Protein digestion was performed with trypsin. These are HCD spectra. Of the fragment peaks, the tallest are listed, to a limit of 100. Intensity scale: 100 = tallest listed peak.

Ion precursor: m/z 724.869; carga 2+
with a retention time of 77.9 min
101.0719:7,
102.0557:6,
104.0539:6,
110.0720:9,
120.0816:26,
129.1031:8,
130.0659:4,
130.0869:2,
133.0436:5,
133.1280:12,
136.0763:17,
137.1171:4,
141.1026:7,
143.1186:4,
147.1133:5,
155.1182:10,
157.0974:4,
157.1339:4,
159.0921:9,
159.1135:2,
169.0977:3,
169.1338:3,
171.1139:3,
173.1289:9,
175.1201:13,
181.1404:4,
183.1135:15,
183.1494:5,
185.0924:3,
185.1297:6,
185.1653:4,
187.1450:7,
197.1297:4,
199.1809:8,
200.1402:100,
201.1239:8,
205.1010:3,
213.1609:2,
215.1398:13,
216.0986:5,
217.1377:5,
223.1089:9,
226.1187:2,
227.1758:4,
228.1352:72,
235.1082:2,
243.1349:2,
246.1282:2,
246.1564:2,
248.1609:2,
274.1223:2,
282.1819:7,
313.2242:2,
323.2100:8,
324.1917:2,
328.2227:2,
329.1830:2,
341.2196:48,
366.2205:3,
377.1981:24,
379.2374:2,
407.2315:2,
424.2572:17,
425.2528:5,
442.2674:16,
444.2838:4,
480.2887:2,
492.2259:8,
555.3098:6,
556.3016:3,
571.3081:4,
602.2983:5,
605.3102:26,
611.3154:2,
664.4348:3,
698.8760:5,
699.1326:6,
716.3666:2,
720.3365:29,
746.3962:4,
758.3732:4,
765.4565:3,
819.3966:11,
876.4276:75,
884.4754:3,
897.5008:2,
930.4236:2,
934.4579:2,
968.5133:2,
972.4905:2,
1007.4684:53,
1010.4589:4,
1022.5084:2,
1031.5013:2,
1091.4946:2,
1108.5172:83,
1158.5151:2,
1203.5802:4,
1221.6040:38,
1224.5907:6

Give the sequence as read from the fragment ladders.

Precursor (2+) at m/z 724.869: neutral mass 1447.723 Da.

Start at 19.018 (water plus a proton) and follow the y series from the C-terminus:
y1 175.1201: +156.1023 = R
y2 246.1564: +71.0363 = A
y3 377.1981: +131.0417 = M
y4 492.2259: +115.0278 = D
y5 605.3102: +113.0843 = L/I
y6 720.3365: +115.0263 = D
y ion 876.4276: +156.0911 = possibly R, or G + V (order not shown)
y ion 1007.4684: +131.0408 = M
y ion 1108.5172: +101.0488 = T
y ion 1221.6040: +113.0868 = L/I
MH+ - last y ion: 227.13 = possibly A + R, or L/I + N, or Q + V (order not shown)

b ladder, starting at 1.007 for a proton, read from the N-terminus:
b2 228.1352: +227.1279 = possibly A + R, or L/I + N, or Q + V (order not shown)
b3 341.2196: +113.0844 = L/I
b4 442.2674: +101.0478 = T
b ion 1203.5802: +761.3128 = an unassigned stretch
Remainder from the last b ion to MH+ minus water: 227.14 = possibly A + R, or L/I + N, or Q + V (order not shown)

So far the sequence reads [227.1279 Da]LTM[156.0911 Da]DLDMAR, with masses in place of the unread parts. Any L could be I.

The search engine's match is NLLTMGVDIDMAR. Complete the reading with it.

227.1279 Da is NL, whose residues add up to 227.127.
156.0911 Da is GV, whose residues add up to 156.090.
Whole peptide: calculated 1447.716 Da, measured 1447.723.

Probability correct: 0.99
Peak assignments: 104.0539 = immonium M | 129.1031 = internal-GV-CO | 157.0974 = internal-GV | 175.1201 = y(1) | 187.1450 = internal-LT-CO | 197.1297 = internal-LT-H2O | 199.1809 = internal-LL-CO | 200.1402 = a(2) | 215.1398 = internal-LT | 227.1758 = internal-LL | 228.1352 = b(2) | 246.1564 = y(2) | 313.2242 = a(3) | 323.2100 = b(3)-H2O | 324.1917 = b(3)-NH3 | 328.2227 = internal-LLT | 341.2196 = b(3) | 377.1981 = y(3) | 424.2572 = b(4)-H2O | 442.2674 = b(4) | 492.2259 = y(4) | 602.2983 = y(11)-H2O++ | 605.3102 = y(5) | 720.3365 = y(6) | 876.4276 = y(8) | 1007.4684 = y(9) | 1091.4946 = y(10)-NH3 | 1108.5172 = y(10) | 1203.5802 = b(11) | 1221.6040 = y(11)